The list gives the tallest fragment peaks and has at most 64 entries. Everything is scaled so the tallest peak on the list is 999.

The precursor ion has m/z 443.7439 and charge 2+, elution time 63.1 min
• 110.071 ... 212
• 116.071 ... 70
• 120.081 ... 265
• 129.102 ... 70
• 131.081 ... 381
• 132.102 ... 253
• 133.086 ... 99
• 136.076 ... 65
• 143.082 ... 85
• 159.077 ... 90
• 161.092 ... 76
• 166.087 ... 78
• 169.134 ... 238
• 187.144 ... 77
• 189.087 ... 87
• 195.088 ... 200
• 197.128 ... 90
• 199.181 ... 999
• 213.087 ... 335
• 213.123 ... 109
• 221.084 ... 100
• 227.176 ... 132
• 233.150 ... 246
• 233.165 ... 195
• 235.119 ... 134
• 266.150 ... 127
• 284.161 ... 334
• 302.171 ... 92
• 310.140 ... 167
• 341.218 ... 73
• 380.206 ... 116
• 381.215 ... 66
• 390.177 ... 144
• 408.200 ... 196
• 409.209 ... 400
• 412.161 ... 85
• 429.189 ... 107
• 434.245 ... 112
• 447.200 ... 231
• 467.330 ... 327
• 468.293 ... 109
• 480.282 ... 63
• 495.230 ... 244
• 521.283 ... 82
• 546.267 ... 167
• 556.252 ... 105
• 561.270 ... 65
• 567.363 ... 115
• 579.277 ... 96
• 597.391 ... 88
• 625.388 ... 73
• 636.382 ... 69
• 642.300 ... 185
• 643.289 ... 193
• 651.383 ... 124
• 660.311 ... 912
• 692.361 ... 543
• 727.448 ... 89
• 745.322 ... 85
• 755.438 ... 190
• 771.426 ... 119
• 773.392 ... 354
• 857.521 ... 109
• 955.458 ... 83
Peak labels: 166.087: y1 +F, 390.177: y3 +HS, 447.200: y4 +G, 546.267: y5 +V, 660.311: y6 +N, 773.392: y7 +I, 227.176: b2 +II, 341.218: b3 +N, 429.189: y4-H2O, 642.300: y6-H2O, 643.289: y6-NH3, 480.282: b5-NH3, 199.181: a2, 408.200: internal NVGH, 110.071: H immonium, 120.081: F immonium
Sequence: IINVGHSF
Probability correct: 0.99
Mods: none | Formula: C41H63N11O11 | Monoisotopic mass: 885.4709 Da | Error: +2.7 ppm | Explained intensity: 37% | Observed mass: 885.473 Da | Order not fixed by the main ion series: H6-S7

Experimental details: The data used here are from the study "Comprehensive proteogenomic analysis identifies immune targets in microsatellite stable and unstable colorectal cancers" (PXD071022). The sample analysed here came from Homo sapiens. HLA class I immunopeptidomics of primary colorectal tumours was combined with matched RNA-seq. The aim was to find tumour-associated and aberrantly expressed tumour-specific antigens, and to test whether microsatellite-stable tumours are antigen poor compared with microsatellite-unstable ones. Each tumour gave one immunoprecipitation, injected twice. Sample conditions: material: primary tumor tissue (colon); clinical group: colorectal adenocarcinoma; extract: HLA class I peptides (W6/32 immunoprecipitation). No digest: the peptides were measured without adding a protease. Acquisition instrument: Orbitrap Ascend.